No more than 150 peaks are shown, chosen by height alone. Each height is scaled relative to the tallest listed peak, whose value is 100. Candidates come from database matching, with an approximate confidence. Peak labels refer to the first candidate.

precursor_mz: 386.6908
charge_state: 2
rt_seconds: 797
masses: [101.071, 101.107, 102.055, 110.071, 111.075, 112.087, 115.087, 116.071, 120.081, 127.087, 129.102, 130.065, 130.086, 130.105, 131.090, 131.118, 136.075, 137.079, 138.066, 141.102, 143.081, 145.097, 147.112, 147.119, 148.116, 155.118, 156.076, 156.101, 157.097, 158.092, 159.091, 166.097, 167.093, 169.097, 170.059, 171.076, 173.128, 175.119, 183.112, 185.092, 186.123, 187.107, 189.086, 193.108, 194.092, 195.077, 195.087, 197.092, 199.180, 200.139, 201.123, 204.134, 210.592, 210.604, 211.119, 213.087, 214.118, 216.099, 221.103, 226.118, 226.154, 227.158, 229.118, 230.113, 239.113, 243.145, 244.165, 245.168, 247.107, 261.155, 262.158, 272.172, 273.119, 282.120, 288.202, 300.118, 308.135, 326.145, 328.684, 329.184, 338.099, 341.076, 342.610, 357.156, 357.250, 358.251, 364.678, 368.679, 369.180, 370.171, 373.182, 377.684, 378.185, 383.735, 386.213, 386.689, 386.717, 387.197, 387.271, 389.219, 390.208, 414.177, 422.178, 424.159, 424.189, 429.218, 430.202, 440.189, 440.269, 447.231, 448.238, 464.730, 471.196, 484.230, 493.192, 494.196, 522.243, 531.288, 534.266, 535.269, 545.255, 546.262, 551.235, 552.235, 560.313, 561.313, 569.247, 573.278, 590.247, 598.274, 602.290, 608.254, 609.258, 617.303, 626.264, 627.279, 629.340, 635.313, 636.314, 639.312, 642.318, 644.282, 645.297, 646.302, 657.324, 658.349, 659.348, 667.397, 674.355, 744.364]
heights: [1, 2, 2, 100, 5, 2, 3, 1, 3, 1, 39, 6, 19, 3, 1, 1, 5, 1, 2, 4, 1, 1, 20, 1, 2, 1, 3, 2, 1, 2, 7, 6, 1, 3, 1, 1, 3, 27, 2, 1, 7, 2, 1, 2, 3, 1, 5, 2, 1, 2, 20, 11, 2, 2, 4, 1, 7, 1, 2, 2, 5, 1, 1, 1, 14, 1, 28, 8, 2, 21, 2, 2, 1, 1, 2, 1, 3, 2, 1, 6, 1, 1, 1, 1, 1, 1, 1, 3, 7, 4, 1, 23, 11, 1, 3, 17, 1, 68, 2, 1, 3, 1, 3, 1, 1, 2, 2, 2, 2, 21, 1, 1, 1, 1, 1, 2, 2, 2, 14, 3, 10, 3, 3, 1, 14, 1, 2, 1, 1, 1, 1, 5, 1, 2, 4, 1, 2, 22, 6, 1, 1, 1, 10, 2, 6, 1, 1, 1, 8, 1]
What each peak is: 147.112 -> y1; 204.134 -> y2; 261.155 -> y3; 534.266 -> y5; 635.313 -> y6; 239.113 -> b2; 569.247 -> b5; 626.264 -> b6; 129.102 -> y1-18; 130.086 -> y1-17; 186.123 -> y2-18; 187.107 -> y2-17; 243.145 -> y3-18; 617.303 -> y6-18; 221.103 -> b2-18; 551.235 -> b5-18; 608.254 -> b6-18; 211.119 -> a2; 598.274 -> a6; 377.684 -> parent-18^2+; 386.689 -> parent^2+; 101.107 -> imm K; 110.071 -> imm H; 111.075 -> imm H iso1; 130.105 -> y1-18 iso1; 131.090 -> y1-17 iso1; 148.116 -> y1 iso1; 262.158 -> y3 iso1; 378.185 -> parent-18^2+ iso1; 535.269 -> y5 iso1; 552.235 -> b5-18 iso1; 609.258 -> b6-18 iso1; 636.314 -> y6 iso1
Match: HTIC(cam)GGK, 65% or HITC(cam)GGK, 10% or something else, 25%
Two adjacent residues could be the other way round.
Observed mass: 771.367 Da

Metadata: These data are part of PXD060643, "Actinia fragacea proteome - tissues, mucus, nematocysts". Origin (species): Actinia fragacea. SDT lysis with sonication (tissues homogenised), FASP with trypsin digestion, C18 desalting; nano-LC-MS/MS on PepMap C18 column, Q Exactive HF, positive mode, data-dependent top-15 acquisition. Experimental condition: material: nematocysts; extract: SDT buffer protein extract, trypsin digest. enzyme=trypsin. Recorded on Q Exactive HF.